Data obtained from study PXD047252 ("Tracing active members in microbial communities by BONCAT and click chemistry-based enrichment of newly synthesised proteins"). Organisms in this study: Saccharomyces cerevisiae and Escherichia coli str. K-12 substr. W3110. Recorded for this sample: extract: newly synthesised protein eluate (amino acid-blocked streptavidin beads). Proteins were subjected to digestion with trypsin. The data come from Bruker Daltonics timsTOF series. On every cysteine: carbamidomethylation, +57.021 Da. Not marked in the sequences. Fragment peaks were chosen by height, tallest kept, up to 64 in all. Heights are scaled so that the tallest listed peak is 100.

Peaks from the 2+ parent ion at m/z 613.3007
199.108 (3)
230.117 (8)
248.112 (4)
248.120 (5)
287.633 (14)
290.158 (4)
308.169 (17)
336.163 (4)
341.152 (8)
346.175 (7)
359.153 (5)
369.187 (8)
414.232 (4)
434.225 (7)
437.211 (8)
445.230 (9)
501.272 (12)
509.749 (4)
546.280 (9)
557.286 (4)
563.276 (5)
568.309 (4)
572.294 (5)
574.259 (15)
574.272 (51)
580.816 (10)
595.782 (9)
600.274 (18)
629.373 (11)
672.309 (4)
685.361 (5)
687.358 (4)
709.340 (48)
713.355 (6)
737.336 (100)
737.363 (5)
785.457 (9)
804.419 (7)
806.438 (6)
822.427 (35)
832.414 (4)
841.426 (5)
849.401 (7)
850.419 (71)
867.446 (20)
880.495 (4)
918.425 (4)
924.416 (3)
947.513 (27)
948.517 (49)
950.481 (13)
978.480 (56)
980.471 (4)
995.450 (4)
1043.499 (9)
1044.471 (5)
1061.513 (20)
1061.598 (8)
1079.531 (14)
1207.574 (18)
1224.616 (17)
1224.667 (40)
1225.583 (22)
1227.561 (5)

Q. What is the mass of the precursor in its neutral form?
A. With 1.00728 as the proton mass, (m/z − 1.00728) × 2 = 1224.587 Da.

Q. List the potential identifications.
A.
#1 HGLHEYLQTQ (0.99)

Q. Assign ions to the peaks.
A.
* 737.336 = b6
* 850.419 = b7
* 978.480 = b8
* 574.272 = b5
* 709.340 = a6
* 822.427 = a7
* 1061.513 = b9-H2O
* 308.169 = b3
* 1079.531 = b9
* 950.481 = a8
* 546.280 = a5
* 445.230 = b4
* 230.117 = y2-H2O
* 437.211 = internal-GLHE
* 248.120 = y2
* 359.153 = y3-NH3
* 918.425 = y7
* 832.414 = b7-H2O
* 290.158 = b3-H2O

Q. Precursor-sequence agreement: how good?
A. Taking 613.3016 as the calculated m/z, the error equals -1.5 ppm.

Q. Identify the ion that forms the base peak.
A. mz=737.336; ion=b6; description=the first 6 residues (HGLHEY), charge 1+